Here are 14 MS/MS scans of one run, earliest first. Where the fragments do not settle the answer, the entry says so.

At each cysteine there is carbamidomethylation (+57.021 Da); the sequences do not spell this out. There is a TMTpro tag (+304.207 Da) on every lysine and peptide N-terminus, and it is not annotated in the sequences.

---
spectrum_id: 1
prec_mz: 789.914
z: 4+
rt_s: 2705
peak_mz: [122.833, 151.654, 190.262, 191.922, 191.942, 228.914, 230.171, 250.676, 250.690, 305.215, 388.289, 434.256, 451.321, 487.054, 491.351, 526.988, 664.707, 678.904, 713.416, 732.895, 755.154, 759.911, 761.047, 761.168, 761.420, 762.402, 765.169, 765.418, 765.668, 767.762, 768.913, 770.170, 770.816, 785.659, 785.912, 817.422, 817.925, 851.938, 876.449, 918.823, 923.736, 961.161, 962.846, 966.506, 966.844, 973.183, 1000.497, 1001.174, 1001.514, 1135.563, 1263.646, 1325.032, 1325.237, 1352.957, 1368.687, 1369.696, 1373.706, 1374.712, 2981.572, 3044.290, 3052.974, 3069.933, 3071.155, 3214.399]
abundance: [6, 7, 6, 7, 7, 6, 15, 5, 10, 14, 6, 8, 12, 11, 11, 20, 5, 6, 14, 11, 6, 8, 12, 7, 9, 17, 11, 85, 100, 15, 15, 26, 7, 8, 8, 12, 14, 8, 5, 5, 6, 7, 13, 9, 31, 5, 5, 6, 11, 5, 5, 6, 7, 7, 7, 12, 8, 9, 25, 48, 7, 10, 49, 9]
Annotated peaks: {"305.215": "whole tag", "451.321": "y1", "678.904": "y6^2", "713.416": "y7-98^2", "759.911": "b10^2", "762.402": "y7^2", "765.418": "parent-98^4", "765.668": "parent-98^4 13C", "785.659": "parent-17^4", "785.912": "parent-17^4 13C", "817.422": "b11^2", "817.925": "b11^2 13C", "851.938": "b12-98^2", "1263.646": "b8"}
Candidate: IETQTQEEVRDS(+79.97)KENTEK
Match probability: 85%
Other contenders: another sequence or form - 15%
Theoretical neutral mass: 3155.6169 Da | Explained intensity: 36%

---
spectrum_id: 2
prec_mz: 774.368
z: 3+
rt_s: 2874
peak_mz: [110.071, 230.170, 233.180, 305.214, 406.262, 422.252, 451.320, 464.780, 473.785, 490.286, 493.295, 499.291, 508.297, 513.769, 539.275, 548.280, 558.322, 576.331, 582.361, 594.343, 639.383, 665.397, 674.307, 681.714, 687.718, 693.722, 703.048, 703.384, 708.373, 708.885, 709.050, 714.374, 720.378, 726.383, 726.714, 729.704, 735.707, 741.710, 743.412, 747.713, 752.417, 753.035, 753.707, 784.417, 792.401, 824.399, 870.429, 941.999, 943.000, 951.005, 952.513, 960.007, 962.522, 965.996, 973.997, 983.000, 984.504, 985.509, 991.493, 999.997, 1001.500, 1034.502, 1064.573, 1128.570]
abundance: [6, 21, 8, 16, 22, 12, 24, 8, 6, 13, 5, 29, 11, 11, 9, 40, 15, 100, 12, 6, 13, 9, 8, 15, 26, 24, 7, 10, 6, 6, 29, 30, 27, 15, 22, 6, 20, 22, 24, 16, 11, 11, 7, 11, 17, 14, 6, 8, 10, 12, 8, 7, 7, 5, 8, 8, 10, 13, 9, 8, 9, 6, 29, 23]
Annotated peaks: {"305.214": "whole tag", "406.262": "b1", "451.320": "y1", "464.780": "b6-98^2", "493.295": "b2", "513.769": "b6^2", "548.280": "b7-98^2", "576.331": "b3-98", "582.361": "y2", "665.397": "y3-64", "674.307": "b3", "741.710": "parent-98^3", "753.035": "parent-64^3", "792.401": "y12-64^2", "824.399": "y12^2", "870.429": "b5", "1064.573": "y8-64", "1128.570": "y8"}
Candidate: TST(+79.97)PVRS(+79.97)PGGSTM(+15.99)MK
Match probability: 90%
Theoretical neutral mass: 2320.0855 Da | Explained intensity: 39%

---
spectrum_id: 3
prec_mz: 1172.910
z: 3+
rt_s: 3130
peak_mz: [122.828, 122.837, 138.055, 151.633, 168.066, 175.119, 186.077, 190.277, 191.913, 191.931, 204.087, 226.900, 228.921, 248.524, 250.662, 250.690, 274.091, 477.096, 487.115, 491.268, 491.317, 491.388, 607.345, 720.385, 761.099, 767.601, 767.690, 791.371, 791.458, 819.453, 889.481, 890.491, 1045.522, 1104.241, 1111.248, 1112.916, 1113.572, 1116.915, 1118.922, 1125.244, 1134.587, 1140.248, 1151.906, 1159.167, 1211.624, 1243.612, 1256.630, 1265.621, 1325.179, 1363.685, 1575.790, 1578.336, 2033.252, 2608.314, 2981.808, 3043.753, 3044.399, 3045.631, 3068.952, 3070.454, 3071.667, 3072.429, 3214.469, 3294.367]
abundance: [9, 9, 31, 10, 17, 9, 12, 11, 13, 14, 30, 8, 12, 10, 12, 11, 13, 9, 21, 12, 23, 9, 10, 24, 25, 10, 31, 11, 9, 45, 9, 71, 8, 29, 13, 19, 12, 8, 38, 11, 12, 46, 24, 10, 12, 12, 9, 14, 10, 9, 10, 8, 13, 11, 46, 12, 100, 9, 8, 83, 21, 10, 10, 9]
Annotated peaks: {"175.119": "y1", "720.385": "b4", "791.371": "y7", "791.458": "a5", "819.453": "b5", "890.491": "b6", "1140.248": "parent-98^3", "1265.621": "b9", "1363.685": "b23^2"}
Candidate: GTQEVAPPT(+79.97)PLTPTSHTANTSPRPVSGM(+15.99)ER
Match probability: 45%
Other contenders: GTQEVAPPTPLTPTSHTANTS(+79.97)PRPVSGM(+15.99)ER - 5%; another sequence or form - 50%
These differ only in where the modification sits.

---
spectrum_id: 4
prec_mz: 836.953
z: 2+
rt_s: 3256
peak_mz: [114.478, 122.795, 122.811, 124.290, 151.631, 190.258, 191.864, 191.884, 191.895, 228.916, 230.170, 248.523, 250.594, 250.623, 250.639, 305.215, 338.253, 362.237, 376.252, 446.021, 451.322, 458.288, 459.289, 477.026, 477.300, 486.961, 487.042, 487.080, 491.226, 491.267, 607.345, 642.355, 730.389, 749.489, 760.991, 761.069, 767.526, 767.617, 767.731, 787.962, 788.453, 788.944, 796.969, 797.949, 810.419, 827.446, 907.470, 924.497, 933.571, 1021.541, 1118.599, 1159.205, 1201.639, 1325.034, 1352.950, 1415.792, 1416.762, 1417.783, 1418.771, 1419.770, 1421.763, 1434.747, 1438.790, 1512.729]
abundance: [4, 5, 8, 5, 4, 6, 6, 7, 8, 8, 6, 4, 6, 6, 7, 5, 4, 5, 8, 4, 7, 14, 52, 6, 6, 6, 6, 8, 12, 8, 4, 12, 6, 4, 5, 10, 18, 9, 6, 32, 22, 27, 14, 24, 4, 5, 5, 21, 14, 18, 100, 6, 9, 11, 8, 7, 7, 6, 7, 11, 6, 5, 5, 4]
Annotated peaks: {"305.215": "whole tag", "362.237": "b1", "451.322": "y1", "458.288": "y6-18^2", "459.289": "b2", "607.345": "y10-98^2", "642.355": "b5-98", "749.489": "y4", "787.962": "parent-98^2", "933.571": "y6"}
Candidate: GPGGS(+79.97)PSGLQK
Match probability: 98%
Theoretical neutral mass: 1671.8842 Da | Explained intensity: 21%

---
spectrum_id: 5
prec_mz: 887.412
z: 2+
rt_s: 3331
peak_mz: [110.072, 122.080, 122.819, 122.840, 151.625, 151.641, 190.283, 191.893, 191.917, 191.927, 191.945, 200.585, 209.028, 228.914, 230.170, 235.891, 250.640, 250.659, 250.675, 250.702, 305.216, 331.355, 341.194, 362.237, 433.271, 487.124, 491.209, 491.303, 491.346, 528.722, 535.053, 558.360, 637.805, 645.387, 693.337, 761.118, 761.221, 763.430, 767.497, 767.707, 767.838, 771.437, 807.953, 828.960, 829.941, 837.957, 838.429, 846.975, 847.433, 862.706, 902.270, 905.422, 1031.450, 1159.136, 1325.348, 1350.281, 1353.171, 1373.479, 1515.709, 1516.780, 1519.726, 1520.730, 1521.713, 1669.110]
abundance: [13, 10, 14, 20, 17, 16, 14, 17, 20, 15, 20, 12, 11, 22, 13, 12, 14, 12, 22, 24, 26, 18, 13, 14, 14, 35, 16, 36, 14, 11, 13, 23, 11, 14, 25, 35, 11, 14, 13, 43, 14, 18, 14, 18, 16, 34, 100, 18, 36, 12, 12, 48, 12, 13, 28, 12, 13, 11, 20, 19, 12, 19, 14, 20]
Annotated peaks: {"305.216": "whole tag", "362.237": "b1", "558.360": "b3", "645.387": "b4", "693.337": "y6", "771.437": "b6-98", "838.429": "parent-98^2", "905.422": "y8"}
Candidate: GPVSGS(+79.97)PDSMNVSR
Match probability: 90%
Theoretical neutral mass: 1772.8089 Da | Explained intensity: 21%

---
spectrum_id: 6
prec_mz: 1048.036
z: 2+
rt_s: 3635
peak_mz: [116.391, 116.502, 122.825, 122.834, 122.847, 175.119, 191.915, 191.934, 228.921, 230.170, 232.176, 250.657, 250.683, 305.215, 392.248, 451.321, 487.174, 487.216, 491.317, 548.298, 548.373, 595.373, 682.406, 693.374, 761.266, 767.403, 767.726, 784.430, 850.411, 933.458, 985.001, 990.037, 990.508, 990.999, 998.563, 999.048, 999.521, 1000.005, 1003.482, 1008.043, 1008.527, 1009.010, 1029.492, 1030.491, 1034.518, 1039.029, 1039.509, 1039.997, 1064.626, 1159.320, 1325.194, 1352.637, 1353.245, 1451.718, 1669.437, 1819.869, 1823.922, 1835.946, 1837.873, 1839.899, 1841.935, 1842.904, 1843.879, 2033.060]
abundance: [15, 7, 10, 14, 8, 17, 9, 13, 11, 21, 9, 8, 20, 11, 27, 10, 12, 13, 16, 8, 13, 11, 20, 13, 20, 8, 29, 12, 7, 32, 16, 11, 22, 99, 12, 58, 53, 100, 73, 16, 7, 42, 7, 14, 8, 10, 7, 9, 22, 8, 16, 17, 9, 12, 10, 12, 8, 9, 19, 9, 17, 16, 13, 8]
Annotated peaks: {"305.215": "whole tag", "392.248": "b1", "451.321": "y1", "595.373": "y3", "682.406": "y4", "693.374": "b4", "933.458": "b7-98", "999.048": "parent-98^2", "1039.029": "parent-18^2", "1064.626": "y8"}
Candidate: SSVDNGS(+79.97)PTALSGSK
Match probability: 90%
Theoretical neutral mass: 2094.0491 Da | Explained intensity: 18%

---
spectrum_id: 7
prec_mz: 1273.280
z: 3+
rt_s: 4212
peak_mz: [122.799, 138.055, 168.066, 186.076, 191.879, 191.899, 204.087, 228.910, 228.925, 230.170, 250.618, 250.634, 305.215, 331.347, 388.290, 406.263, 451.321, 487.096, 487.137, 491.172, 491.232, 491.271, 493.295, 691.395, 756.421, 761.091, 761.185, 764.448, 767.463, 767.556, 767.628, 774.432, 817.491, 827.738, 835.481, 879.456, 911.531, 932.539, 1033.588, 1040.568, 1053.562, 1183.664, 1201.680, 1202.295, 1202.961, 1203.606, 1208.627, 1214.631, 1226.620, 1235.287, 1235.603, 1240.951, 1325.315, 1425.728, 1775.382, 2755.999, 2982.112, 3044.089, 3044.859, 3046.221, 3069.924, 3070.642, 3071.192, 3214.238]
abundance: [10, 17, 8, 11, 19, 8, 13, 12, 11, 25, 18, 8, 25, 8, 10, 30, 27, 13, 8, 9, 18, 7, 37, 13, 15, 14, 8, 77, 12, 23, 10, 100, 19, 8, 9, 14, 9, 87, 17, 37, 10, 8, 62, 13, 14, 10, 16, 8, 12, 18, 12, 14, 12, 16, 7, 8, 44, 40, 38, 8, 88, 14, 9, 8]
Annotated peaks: {"305.215": "whole tag", "406.263": "b1", "451.321": "y1", "493.295": "b2", "691.395": "b4", "764.448": "y4", "774.432": "b5-98", "817.491": "y10^2", "835.481": "y5", "911.531": "y12^2", "932.539": "y6", "1033.588": "y7", "1183.664": "y9-18", "1201.680": "y9"}
Candidate: TSPTT(+79.97)PEASTTNS(+79.97)PCTSKPATPAPSEK
Match probability: 40%
Other contenders: TSPTT(+79.97)PEAS(+79.97)TTNSPCTSKPATPAPSEK - 20%; TSPTT(+79.97)PEAST(+79.97)TNSPCTSKPATPAPSEK - 10%; TSPTT(+79.97)PEASTTNSPCTS(+79.97)KPATPAPSEK - 10%; another sequence or form - 20%
These differ only in where the modification sits.

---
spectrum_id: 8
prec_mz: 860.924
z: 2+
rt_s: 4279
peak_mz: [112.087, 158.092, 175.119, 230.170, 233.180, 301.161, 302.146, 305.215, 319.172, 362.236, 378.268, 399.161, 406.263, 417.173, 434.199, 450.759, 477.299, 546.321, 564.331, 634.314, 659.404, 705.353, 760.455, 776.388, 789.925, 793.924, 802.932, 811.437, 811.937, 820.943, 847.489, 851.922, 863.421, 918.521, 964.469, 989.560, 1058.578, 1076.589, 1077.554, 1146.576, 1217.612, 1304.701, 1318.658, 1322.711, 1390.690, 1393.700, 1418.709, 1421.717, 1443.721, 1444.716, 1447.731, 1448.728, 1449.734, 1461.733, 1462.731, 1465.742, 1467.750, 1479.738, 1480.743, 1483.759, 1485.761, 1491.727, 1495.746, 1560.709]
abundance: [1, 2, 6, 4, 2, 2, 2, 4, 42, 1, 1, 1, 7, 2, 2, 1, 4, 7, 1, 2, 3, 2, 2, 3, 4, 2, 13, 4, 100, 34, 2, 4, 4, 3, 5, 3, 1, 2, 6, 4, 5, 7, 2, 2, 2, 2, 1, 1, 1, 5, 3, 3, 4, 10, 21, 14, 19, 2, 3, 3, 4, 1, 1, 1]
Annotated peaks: {"112.087": "immonium R-17", "158.092": "y1-17", "175.119": "y1", "301.161": "y3-18", "302.146": "y3-17", "305.215": "whole tag", "319.172": "y3", "378.268": "a1", "406.263": "b1", "417.173": "y4-17", "434.199": "y4", "477.299": "b2", "546.321": "b3-98", "634.314": "y6", "659.404": "b4-98", "705.353": "y7", "760.455": "b5-98", "776.388": "y8", "811.937": "parent-98^2", "847.489": "b6-98", "851.922": "parent-18^2", "863.421": "y9", "918.521": "b7-98", "964.469": "y10", "989.560": "b8-98", "1076.589": "b9-98", "1077.554": "y11", "1146.576": "y12-98", "1217.612": "y13-98", "1304.701": "b11-98"}
Candidate: TAS(+79.97)LTSAASIDGSR
Match probability: 99%
Theoretical neutral mass: 1719.8365 Da | Explained intensity: 58%

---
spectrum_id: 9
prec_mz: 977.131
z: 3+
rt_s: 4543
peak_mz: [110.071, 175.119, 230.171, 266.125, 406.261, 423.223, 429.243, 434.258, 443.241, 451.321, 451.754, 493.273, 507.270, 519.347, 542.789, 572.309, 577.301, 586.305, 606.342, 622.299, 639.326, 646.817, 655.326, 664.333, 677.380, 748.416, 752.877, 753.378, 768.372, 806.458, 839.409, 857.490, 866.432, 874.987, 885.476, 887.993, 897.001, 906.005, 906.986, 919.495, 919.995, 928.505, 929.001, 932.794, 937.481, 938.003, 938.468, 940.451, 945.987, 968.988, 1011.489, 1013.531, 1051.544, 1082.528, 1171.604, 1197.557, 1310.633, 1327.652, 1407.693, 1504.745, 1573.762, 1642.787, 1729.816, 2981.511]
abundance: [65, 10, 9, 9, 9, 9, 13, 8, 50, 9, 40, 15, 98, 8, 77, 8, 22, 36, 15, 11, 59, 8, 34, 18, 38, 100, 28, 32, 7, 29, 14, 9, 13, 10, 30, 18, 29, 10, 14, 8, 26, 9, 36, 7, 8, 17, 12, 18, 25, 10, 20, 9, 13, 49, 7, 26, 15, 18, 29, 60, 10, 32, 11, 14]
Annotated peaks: {"110.071": "immonium H", "175.119": "y1", "266.125": "HQ internal", "406.261": "a1", "423.223": "PPID internal", "434.258": "b1", "443.241": "b6^2", "507.270": "b7^2", "542.789": "b8^2", "577.301": "b9-18^2", "586.305": "b9^2", "606.342": "b3", "622.299": "y5-17", "639.326": "y5", "646.817": "y12-18^2", "664.333": "b11-98^2", "677.380": "b4", "748.416": "b5", "752.877": "y14^2", "753.378": "y14^2 13C", "768.372": "y6", "839.409": "y7", "885.476": "b6", "940.451": "y8", "1011.489": "y9", "1013.531": "b7", "1082.528": "y10", "1171.604": "b9", "1197.557": "y11", "1310.633": "y12", "1327.652": "b11-98", "1407.693": "y13", "1504.745": "y14", "1573.762": "y15-98"}
Candidate: ETAAAHQASSS(+79.97)PPIDAATAEPYGFR
Match probability: 85%
Other contenders: ETAAAHQASS(+79.97)SPPIDAATAEPYGFR - 10%
These differ only in where the modification sits.
Theoretical neutral mass: 2928.3616 Da | Explained intensity: 67%

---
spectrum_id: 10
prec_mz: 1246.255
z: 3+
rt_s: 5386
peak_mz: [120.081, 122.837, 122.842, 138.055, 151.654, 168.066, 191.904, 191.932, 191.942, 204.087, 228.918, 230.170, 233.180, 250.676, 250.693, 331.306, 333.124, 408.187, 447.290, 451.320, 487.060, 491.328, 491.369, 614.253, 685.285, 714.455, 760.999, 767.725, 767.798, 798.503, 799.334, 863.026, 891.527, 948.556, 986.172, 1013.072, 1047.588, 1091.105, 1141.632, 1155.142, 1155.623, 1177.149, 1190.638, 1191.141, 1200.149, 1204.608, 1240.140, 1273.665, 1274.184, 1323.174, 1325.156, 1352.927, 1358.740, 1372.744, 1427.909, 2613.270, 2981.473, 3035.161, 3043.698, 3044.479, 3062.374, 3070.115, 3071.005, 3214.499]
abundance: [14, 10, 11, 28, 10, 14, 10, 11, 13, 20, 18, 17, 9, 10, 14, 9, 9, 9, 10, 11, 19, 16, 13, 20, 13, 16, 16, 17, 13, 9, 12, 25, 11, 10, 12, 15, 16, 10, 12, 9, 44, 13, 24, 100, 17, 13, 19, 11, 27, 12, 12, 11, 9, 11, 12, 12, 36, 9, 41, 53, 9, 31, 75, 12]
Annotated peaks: {"120.081": "immonium F", "333.124": "NAM(+15.99) internal", "714.455": "b4^2", "798.503": "b6^2", "863.026": "b7^2", "891.527": "b8^2", "948.556": "b9^2", "1013.072": "b10^2", "1047.588": "b11-98^2", "1091.105": "b12-98^2", "1155.623": "b13-98^2", "1191.141": "b14-98^2", "1204.608": "b13^2", "1240.140": "b14^2", "1323.174": "b16-98^2", "1427.909": "b4"}
Candidate: KEKEPAEGNES(+79.97)SEAPS(+79.97)PVNAM(+15.99)NSFV
Match probability: 75%
Other contenders: KEKEPAEGNES(+79.97)SEAPSPVNAM(+15.99)NS(+79.97)FV - 10%; another sequence or form - 15%
These differ only in where the modification sits.

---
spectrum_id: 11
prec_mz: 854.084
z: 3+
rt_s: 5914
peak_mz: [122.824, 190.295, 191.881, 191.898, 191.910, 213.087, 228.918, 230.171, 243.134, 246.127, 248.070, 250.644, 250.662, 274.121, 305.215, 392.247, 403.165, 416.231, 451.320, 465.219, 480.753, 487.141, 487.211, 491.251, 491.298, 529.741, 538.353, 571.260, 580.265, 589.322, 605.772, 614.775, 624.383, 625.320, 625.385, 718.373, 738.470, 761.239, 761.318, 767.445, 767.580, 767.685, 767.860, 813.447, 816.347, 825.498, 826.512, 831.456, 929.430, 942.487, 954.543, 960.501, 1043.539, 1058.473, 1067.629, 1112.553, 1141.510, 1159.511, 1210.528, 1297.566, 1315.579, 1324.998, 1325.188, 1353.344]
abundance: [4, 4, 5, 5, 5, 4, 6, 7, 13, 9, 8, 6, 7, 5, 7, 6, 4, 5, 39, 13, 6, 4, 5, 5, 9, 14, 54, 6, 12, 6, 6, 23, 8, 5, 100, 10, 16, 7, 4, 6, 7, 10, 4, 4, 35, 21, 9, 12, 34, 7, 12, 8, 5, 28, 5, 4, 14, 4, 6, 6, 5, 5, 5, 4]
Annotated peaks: {"243.134": "EI internal", "246.127": "CL-28 internal", "248.070": "SC internal", "274.121": "CL internal", "305.215": "whole tag", "392.247": "b1", "403.165": "CLE internal", "451.320": "y1", "538.353": "y2", "589.322": "b3-98", "625.320": "y14^3", "625.385": "y3", "718.373": "b4-98", "738.470": "y4", "816.347": "b4", "825.498": "y5", "831.456": "b5-98", "929.430": "b5", "954.543": "y6", "960.501": "b6-98", "1058.473": "b6", "1067.629": "y7", "1141.510": "b7-18", "1159.511": "b7", "1315.579": "b9-18"}
Candidate: SS(+79.97)QEIETSSCLESLSSK
Match probability: 95%
Theoretical neutral mass: 2559.2272 Da | Explained intensity: 64%

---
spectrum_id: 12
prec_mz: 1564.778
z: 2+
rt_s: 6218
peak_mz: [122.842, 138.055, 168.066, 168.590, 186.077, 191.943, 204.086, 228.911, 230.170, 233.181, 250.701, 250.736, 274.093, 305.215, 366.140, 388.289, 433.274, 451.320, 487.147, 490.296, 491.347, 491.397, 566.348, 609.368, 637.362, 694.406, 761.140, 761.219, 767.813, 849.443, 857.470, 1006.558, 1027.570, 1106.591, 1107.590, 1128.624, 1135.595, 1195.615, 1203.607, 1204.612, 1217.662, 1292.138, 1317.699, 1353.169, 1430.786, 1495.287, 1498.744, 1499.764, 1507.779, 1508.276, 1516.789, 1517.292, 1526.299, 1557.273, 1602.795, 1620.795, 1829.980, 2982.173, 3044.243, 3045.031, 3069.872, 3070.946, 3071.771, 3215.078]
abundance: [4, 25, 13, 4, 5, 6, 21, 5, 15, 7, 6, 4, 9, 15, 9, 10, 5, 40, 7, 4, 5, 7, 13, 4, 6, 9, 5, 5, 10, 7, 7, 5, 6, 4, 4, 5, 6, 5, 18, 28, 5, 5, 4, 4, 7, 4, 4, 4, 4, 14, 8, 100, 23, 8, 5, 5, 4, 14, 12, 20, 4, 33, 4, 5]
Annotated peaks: {"305.215": "whole tag", "433.274": "b1", "451.320": "y1", "490.296": "b2", "566.348": "y2", "609.368": "a3", "637.362": "b3", "694.406": "y3", "849.443": "b5", "857.470": "y4", "1027.570": "y6", "1128.624": "y7", "1203.607": "b8-98"}
Candidate: QGFPDRES(+79.97)PVSDLTSTGLYQDK
Match probability: 40%
Other contenders: QGFPDRESPVS(+79.97)DLTSTGLYQDK - 25%; QGFPDRESPVSDLTS(+79.97)TGLYQDK - 25%; QGFPDRESPVSDLT(+79.97)STGLYQDK - 10%
These differ only in where the modification sits.

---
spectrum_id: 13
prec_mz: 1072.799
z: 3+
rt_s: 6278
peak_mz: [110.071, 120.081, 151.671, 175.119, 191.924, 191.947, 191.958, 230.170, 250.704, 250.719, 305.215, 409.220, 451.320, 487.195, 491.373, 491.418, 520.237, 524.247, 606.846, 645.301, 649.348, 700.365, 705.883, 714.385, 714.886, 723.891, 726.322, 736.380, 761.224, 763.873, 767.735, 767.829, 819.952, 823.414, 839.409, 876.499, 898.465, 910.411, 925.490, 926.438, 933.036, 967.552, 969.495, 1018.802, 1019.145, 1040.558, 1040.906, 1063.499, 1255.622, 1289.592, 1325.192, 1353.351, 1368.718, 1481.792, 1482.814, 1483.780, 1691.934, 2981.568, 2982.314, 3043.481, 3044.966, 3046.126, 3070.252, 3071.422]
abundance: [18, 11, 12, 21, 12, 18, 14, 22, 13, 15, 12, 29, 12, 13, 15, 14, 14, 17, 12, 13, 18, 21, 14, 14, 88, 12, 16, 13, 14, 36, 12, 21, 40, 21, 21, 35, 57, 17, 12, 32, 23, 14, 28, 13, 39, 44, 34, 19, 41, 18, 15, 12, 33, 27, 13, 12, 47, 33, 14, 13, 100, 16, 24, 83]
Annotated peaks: {"110.071": "immonium H", "120.081": "immonium F", "175.119": "y1", "305.215": "whole tag", "409.220": "y3", "524.247": "y4", "645.301": "y11^2", "649.348": "b3", "726.322": "y6", "736.380": "b4", "823.414": "b5", "839.409": "y7", "910.411": "y16-98^2", "926.438": "y8", "1063.499": "y9", "1289.592": "y11"}
Candidate: SEQSSM(+15.99)SIEFGQES(+79.97)PEHSLAMDFSR
Match probability: 55%
Other contenders: SEQSSM(+15.99)S(+79.97)IEFGQESPEHSLAMDFSR - 40%
These differ only in where the modification sits.

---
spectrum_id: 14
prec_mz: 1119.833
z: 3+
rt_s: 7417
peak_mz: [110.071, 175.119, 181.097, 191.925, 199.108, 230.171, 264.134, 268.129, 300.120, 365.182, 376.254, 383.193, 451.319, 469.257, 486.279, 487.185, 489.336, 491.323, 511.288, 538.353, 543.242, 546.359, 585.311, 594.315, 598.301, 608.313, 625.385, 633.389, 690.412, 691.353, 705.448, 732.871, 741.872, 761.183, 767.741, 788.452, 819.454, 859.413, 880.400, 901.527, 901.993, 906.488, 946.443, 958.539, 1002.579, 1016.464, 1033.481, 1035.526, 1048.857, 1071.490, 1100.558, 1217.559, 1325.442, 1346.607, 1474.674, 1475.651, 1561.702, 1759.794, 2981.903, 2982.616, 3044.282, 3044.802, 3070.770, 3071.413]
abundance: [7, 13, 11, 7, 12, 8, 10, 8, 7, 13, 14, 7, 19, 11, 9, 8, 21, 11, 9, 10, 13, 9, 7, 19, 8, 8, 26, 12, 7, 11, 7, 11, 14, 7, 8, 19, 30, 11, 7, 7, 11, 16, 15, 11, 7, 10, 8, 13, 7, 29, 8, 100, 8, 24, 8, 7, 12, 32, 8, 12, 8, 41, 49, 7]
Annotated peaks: {"175.119": "y1", "181.097": "TP-18 internal", "199.108": "TP internal", "376.254": "b1", "383.193": "PPST internal", "469.257": "y3", "489.336": "b2", "543.242": "PTSQE internal", "546.359": "b3", "598.301": "y4", "633.389": "b4", "690.412": "b5", "819.454": "b6", "859.413": "y7", "880.400": "y16^2", "906.488": "b7", "946.443": "y8", "1033.481": "y9", "1035.526": "b8", "1071.490": "y20^2", "1217.559": "y11", "1346.607": "y12", "1474.674": "y13", "1561.702": "y14", "1759.794": "y16"}
Candidate: AIGSGESET(+79.97)PPSTPTSQEPSSSGGFEFFR
Match probability: 90%
Theoretical neutral mass: 3356.5047 Da | Explained intensity: 49%

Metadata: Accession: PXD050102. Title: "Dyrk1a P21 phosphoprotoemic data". Sample source (organism): Mus musculus. The sample: material: whole brain; time: postnatal day 21; extract: phosphopeptide immunoaffinity enrichment. Proteins were subjected to digestion with trypsin. Tandem mass spectra were obtained on Orbitrap Fusion by means of HCD fragmentation.